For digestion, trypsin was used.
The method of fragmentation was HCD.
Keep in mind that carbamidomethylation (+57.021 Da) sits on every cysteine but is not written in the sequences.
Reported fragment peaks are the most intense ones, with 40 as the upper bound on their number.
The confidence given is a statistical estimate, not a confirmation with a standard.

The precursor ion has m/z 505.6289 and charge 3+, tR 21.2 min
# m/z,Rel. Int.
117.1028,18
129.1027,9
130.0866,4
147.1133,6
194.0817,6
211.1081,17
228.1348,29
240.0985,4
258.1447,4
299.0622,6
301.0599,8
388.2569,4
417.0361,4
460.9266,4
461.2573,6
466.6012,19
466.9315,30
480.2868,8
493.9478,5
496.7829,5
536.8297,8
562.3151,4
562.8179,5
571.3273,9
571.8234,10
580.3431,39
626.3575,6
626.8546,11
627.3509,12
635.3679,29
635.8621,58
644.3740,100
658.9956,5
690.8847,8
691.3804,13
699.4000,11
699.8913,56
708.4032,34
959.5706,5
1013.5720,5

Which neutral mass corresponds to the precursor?
1513.865 Da. Working: subtract the proton mass 1.00728 from the m/z, then multiply by 3.

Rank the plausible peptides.
VQQSLGTRKELQK - 99%

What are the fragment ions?
129.10 is y1-18 | 130.09 is y1-17 | 147.11 is y1 | 211.11 is b2-17 | 228.13 is b2 | 258.14 is y2-17 | 388.26 is y3 | 480.29 is y8^2 | 536.83 is y9^2 | 580.34 is y10^2 | 635.37 is y11-18^2 | 635.86 is y11-17^2 | 644.37 is y11^2 | 699.40 is y12-18^2 | 699.89 is y12-17^2 | 708.40 is y12^2 | 959.57 is y8

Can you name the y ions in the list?
y1, y3, y8, y9, y10, y11 and y12.